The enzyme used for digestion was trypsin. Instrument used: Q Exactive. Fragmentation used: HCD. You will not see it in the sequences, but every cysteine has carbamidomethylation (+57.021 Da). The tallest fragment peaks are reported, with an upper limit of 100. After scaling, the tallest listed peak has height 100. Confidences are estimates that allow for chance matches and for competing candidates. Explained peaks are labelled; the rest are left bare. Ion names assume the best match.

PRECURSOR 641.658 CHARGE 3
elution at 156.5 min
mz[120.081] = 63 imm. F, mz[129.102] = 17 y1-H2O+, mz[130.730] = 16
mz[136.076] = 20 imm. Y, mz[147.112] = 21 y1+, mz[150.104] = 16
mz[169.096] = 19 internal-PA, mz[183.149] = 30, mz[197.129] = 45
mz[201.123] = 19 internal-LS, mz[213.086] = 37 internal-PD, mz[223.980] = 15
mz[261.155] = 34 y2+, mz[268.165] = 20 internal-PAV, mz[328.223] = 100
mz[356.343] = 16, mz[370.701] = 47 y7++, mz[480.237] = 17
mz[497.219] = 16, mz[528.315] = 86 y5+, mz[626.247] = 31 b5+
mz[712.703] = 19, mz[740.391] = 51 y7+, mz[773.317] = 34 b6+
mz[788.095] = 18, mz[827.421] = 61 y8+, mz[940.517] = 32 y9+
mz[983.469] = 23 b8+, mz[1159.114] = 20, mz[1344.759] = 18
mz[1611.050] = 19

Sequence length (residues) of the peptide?
17 residues in total.

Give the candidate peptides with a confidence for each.
1) YSEM[Oxidation]VFPILSPDPAVNK (confidence 0.99)

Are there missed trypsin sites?
No.

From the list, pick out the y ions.
y1, y2, y5, y7, y8 and y9.